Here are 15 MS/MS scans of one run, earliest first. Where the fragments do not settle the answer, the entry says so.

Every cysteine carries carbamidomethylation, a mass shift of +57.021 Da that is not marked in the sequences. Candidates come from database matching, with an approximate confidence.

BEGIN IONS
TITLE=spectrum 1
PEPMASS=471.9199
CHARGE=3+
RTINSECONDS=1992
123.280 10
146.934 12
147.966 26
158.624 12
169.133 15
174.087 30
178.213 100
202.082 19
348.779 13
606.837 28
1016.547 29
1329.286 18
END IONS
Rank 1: NSPVNTK(gg)NQAVK, probability 0.45; NSPVNTKNQAVK(gg), probability 0.10; none of these, probability 0.45
Too few site-determining ions to place the modification firmly.
Ions assigned for the first candidate: 174.087 a2, 1016.547 y8, 606.837 y10^2+, 202.082 b2

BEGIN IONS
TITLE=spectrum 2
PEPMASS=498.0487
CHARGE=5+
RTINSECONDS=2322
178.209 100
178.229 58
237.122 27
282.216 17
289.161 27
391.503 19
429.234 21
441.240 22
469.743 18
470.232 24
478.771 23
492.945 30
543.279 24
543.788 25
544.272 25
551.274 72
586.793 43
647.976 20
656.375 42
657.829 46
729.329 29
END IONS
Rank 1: K(gg)KTTHFVEGGDAGNREDQINR, probability 0.50; KK(gg)TTHFVEGGDAGNREDQINR, probability 0.40
Too few site-determining ions to place the modification firmly.
Protein: Large ribosomal subunit protein uL30 (RPL7, P18124)
Ions assigned for the first candidate: 551.274 y9^2+, 657.829 b11^2+, 586.793 y10^2+, 289.161 y2, 478.771 b7^2+, 429.234 b6^2+

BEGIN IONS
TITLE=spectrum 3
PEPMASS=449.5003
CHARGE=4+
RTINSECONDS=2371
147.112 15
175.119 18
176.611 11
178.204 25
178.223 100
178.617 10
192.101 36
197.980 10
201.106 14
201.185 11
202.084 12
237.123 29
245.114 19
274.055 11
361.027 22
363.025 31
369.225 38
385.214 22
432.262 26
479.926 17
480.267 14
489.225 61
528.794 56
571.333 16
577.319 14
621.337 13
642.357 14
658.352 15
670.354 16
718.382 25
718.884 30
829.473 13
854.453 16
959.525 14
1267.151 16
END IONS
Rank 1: AK(gg)KEAPPMEKPEVVK, probability 0.50; AKK(gg)EAPPMEKPEVVK, probability 0.35
Too few site-determining ions to place the modification firmly.
Protein: Small ribosomal subunit protein uS19 (RPS15, P62841)
Ions assigned for the first candidate: 528.794 y9^2+, 385.214 y10^3+, 147.112 y1, 959.525 y8, 642.357 b5, 577.319 y10^2+, 480.267 y8^2+

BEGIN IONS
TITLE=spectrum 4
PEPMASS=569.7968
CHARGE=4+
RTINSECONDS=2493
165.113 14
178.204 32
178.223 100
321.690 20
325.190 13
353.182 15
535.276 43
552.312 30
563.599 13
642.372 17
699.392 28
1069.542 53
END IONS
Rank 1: AKPSPAPPSTTTAPDASGPQK(gg)R, probability 0.60; none of these, probability 0.40
Ions assigned: 1069.542 y9, 535.276 y9^2+, 552.312 b6, 699.392 y5, 321.690 y4^2+, 642.372 y4, 353.182 PSPA internal, 325.190 b7^2+

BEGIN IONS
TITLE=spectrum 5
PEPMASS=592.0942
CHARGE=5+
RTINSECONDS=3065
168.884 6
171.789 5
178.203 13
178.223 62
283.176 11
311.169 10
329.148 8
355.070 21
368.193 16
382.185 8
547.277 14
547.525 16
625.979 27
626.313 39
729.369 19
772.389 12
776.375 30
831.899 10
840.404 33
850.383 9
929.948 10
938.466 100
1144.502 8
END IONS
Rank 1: GAEAANVTGPGGVPVQGSK(gg)YAADRNHYR, probability 0.60; none of these, probability 0.40
Ions assigned: 938.466 y15^2+, 626.313 y15^3+ M+1, 840.404 y13^2+, 776.375 y12^2+, 625.979 y15^3+, 729.369 y19^3+, 831.899 y13-NH3^2+, 929.948 y15-NH3^2+, 329.148 b4

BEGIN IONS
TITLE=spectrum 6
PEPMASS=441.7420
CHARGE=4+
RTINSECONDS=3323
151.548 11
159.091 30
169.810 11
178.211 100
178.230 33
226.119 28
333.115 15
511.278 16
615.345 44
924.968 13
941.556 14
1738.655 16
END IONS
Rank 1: KLDPGWNPQIPEK(gg)K, probability 0.55; KLDPGWNPQIPEKK(gg), probability 0.05; none of these, probability 0.40
Too few site-determining ions to place the modification firmly.
Ions assigned for the first candidate: 615.345 y4, 159.091 imm(W), 511.278 b5

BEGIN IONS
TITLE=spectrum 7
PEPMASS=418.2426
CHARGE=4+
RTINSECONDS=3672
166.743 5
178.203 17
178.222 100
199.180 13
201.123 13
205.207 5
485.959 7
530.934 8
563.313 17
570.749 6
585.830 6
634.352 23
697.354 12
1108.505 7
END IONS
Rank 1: DLKPENLLLASK(gg)SK, probability 0.55; none of these, probability 0.45
Ions assigned: 634.352 y5, 563.313 y4, 201.123 a2, 697.354 b6

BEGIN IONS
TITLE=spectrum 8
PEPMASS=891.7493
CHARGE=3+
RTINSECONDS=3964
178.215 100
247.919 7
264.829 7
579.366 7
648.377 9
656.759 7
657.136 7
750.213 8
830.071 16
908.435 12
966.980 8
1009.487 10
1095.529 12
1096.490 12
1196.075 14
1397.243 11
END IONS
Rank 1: DAPSLEEVEGHVADGSATEMGTTK(gg)K, probability 0.55; none of these, probability 0.45
Ions assigned: 908.435 y7, 1009.487 y8, 648.377 y5

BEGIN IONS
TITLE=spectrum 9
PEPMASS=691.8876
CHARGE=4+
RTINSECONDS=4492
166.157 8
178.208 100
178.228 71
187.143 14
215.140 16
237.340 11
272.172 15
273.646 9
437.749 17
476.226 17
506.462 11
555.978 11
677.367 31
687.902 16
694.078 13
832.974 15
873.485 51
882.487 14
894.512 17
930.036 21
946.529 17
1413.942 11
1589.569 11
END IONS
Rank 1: (pyro)-QHVQILK(gg)QRPLPEVQPVEIYPR, probability 0.90
Calculated monoisotopic mass: 2763.5184 Da
Ions assigned: 873.485 y7, 677.367 y5, 476.226 b4, 946.529 b15^2+, 272.172 y2, 832.974 b13^2+

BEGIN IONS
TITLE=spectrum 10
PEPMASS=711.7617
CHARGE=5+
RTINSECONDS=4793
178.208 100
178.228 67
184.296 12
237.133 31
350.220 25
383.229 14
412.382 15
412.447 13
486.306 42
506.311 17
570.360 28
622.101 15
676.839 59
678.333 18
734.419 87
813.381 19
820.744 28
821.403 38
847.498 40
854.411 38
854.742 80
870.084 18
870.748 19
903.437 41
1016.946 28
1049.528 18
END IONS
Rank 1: VHLVGIDIFTGK(gg)KYEDICPSTHNMDVPNIK, probability 0.50; VHLVGIDIFTGKK(gg)YEDICPSTHNMDVPNIK, probability 0.40
Too few site-determining ions to place the modification firmly.
Ions assigned for the first candidate: 734.419 b7, 854.742 y21^3+ M+1, 676.839 y12^2+, 903.437 y22^3+, 847.498 b8, 854.411 y21^3+, 237.133 b2, 1016.946 y17^2+, 570.360 y5, 350.220 b3, 813.381 y14^2+, 1049.528 y9-H2O, 506.311 b5

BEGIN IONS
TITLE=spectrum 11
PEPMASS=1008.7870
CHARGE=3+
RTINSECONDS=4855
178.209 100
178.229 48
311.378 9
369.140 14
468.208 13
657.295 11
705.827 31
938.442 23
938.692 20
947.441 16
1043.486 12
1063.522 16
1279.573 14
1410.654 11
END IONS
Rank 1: (pyro)-QQEVETELK(gg)MWDPHNDPNAQGDAFK, probability 0.60; none of these, probability 0.40
Ions assigned: 705.827 y13^2+, 947.441 y9, 369.140 b3, 468.208 b4, 657.295 b10^2+, 1410.654 y13

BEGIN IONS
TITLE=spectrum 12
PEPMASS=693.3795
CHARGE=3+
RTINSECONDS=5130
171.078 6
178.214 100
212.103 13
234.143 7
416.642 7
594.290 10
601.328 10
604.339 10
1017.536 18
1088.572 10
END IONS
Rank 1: (pyro)-QASPNIVIALAGNK(gg)ADLASK, probability 0.90
Calculated monoisotopic mass: 2077.1168 Da; Protein: Ras-related protein Rab-5C (RAB5C, P51148)
Ions assigned: 1017.536 y9, 594.290 b6, 601.328 y11^2+, 604.339 y6, 1088.572 y10, 234.143 y2

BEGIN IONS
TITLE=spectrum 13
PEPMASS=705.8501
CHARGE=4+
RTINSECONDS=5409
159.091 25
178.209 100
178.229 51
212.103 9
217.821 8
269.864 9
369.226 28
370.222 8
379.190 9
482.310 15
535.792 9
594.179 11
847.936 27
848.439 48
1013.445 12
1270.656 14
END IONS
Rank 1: NSSYFVEWIPNNVK(gg)TAVCDIPPR, probability 0.90
Calculated monoisotopic mass: 2819.3701 Da
Ions assigned: 848.439 y14^2+ M+1, 369.226 y3, 847.936 y14^2+, 159.091 imm(W), 482.310 y4, 1270.656 y10, 1013.445 b8, 379.190 y6^2+

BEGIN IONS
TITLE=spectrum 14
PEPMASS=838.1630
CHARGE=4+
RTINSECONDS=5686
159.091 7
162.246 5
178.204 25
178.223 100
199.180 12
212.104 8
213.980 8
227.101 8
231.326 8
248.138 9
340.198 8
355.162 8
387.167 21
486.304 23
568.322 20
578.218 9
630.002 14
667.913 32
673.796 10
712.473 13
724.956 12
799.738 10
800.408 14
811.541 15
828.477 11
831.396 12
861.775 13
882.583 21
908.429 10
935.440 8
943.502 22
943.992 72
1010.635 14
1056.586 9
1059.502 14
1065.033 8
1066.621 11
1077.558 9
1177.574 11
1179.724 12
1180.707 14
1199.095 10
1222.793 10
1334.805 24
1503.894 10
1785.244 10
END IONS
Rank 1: QFQFTDWPEQGVPK(gg)TGEGFIDFIGQVHK, probability 0.90
Calculated monoisotopic mass: 3348.6204 Da; Protein: Receptor-type tyrosine-protein phosphatase F (PTPRF, P10586)
Ions assigned: 943.992 y16^2+, 943.502 y8, 387.167 b3-NH3, 568.322 y5, 861.775 y22^3+, 828.477 y7, 799.738 y21^3+, 248.138 a2, 1077.558 y19-NH3^2+, 1056.586 y9, 355.162 PEQ internal, 159.091 imm(W)

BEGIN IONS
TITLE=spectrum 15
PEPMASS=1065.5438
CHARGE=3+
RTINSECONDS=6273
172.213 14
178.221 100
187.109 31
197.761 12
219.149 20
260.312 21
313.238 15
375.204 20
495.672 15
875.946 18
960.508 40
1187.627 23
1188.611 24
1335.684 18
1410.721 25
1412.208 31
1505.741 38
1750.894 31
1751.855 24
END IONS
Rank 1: VFQPSPLASQFELPGDFFNLTAEEIK(gg)R, probability 0.60; none of these, probability 0.40
Ions assigned: 960.508 y7, 1750.894 y14, 1410.721 y24^2+, 1187.627 y9, 375.204 b3, 219.149 a2, 875.946 y14^2+

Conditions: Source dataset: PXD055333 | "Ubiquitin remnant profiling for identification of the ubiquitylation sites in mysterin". The specimen is from Homo sapiens. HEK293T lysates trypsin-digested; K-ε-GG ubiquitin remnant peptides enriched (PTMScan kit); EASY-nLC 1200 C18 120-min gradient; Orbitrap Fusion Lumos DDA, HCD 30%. Sample details: strain: HEK293T; material: cells; extract: K-ε-GG ubiquitin remnant peptide enrichment. Cleavage enzyme: trypsin. The instrument was Orbitrap Fusion Lumos, and the fragmentation method was HCD.